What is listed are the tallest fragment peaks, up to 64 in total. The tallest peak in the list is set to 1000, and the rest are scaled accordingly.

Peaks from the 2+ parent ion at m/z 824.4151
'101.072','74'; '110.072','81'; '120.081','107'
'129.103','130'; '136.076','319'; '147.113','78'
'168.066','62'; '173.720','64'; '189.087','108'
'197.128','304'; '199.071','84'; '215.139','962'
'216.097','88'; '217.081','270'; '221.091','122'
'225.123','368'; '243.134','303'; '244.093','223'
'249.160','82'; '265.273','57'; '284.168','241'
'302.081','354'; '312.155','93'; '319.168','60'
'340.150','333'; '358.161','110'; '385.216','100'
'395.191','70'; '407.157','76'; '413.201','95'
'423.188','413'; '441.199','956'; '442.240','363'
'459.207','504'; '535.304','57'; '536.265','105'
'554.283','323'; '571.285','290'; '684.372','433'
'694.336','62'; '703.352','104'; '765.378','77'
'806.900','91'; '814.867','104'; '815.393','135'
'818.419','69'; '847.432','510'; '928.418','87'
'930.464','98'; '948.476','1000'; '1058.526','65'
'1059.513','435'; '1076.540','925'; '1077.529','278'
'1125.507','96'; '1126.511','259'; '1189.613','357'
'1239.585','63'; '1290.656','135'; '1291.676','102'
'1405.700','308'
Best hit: EIDTLQTYLEGTHK [confident]
Mass error: +0.3 ppm
Intensity explained: 75%
Bond coverage: 12 of 13
Observed mass: 1646.816 Da
Peak annotations:
  101.072 immonium Q
  110.072 immonium H
  129.103 y1-H2O
  136.076 immonium Y
  147.113 y1
  189.087 DT-CO internal
  199.071 DT-H2O internal
  215.139 a2
  217.081 DT internal
  225.123 b2-H2O
  243.134 b2
  284.168 y2
  340.150 b3-H2O
  358.161 b3
  385.216 y3
  441.199 b4-H2O
  442.240 y4
  459.207 b4
  554.283 b5-H2O
  571.285 y5
  684.372 y6
  694.336 y12-H2O 2+
  703.352 y12 2+
  847.432 y7
  930.464 y8-H2O
  948.476 y8
  1058.526 y9-H2O
  1059.513 y9-NH3
  1076.540 y9
  1077.529 b9
  1189.613 y10
  1290.656 y11
  1405.700 y12

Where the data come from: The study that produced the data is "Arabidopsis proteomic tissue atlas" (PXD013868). Sample from Arabidopsis thaliana. Sample conditions: strain: Columbia-0; genotype: wild type. Peptides were generated by digestion with trypsin. Recorded with HCD fragmentation (instrument: Q Exactive HF).